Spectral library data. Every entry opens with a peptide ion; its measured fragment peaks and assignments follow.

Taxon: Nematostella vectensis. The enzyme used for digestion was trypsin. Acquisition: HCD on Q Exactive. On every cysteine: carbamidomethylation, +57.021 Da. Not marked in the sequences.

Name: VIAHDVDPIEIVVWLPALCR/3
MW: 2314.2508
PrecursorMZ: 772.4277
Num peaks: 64
159.092 32 immonium W
169.097 14 int. PA
175.119 11 y1
183.113 4
183.149 5
185.165 8 a2
187.107 5
201.123 12
213.160 9 b2
215.139 7 int. IE-CO
228.135 5
229.118 9
232.140 6
233.165 5
235.108 5
243.134 7 int. IE
261.160 16
272.174 5
282.181 5 int. LPA
286.155 7 int. VW
300.193 36
308.665 5 y5++
339.203 5
340.186 6 int. PIE
355.175 4
360.228 31
367.197 5
413.275 6
418.236 5
421.186 4
424.222 8 b8++
466.763 5
473.310 4
480.762 6 b9++
481.248 5
490.208 8
495.747 5
519.286 9
545.283 47 b10++
577.294 5
599.302 7 y5-NH3
601.824 33 b11++
616.324 100 y5
628.309 19
635.350 6 b6
641.399 4
651.360 12 b12++
729.409 32 y6
750.378 22 b7
764.403 4
793.931 4 b14++
803.443 18
847.422 8 b8
860.388 8
915.486 56 y7
958.494 4
960.512 11 b9
1014.553 31 y8
1063.582 6
1089.558 53 b10
1113.616 7 y9
1202.640 19 b11
1301.709 9 b12
1400.775 9 b13
Confidence: 0.99

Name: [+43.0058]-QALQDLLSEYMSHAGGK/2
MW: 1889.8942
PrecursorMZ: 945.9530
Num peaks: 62
136.076 16 immonium Y
144.077 3 a1
159.092 4
172.072 44 b1
175.119 5
197.129 5
198.087 7
204.134 4 y2
226.083 6 b2-NH3
226.118 4
227.102 8
243.109 100 b2
253.296 7
253.725 4
254.153 3
261.156 7 y3
268.908 4
311.171 16
328.198 7 a3
332.192 19 y4
339.166 17 b3-NH3
340.185 6
352.914 4
356.190 40 b3
357.178 18 int. LQD
360.131 4
368.579 4
428.212 25 int. ALQD
469.251 19 y5
486.290 7
539.246 4
556.280 23 y6
564.304 6
582.250 5 b5-NH3
587.357 4
599.279 31 b5
687.324 16 y7
695.335 4 b6-NH3
712.363 17 b6
737.363 5
759.861 6
808.406 7
824.901 6 y15++
850.383 24 y8
860.921 5
915.937 6
924.949 6
979.436 6 y9
1052.447 5
1055.520 4
1066.460 62 y10
1078.514 4
1081.525 5
1095.497 5
1179.541 38 y11
1276.580 5
1292.633 14 y12
1390.653 4
1407.658 26 y13
1518.697 8 y14-NH3
1519.680 6
1535.723 14 y14
Confidence: 0.90